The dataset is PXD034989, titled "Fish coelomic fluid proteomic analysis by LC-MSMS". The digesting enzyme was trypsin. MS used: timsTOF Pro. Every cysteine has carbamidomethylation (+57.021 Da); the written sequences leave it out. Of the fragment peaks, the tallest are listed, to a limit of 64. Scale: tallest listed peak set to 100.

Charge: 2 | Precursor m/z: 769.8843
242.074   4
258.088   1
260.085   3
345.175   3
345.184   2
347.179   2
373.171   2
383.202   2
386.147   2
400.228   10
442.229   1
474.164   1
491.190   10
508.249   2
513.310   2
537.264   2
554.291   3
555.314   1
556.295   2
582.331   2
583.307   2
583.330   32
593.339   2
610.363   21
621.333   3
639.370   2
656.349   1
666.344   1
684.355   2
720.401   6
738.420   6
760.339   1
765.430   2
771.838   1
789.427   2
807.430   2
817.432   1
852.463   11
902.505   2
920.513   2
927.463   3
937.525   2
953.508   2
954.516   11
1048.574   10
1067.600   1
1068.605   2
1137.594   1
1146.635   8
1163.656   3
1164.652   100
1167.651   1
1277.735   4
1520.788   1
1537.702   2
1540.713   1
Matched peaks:
  491.190 y4
  508.249 b5
  621.333 b6 +I
  720.401 b7 +V
  807.430 b8 +S
  920.513 b9 +I
  1048.574 b10 +Q
  474.164 y4-17
  789.427 b8-18
  902.505 b9-18
  593.339 a6
Candidates:
1. GEALHIVSIQPCQS 90%
Mods: only the fixed ones
Chemical formula: C65H107N19O22S
Monoisotopic mass: 1537.7559 Da
Precursor mass error: -1.2 ppm
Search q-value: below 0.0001
Neutral mass: 1537.754 Da
Order taken from the database: G1-H5, P11-S14
Further peaks fit a co-eluting peptide: DSGLPLTNQPLPQR, 2+, precursor 768.41. Ions: b3 260.085, b4 373.171, y3 400.228, y4 513.310, b6 583.307, y5 610.363, b7 684.355, y6 738.420, y7 852.463, y8 953.508, y10 1163.656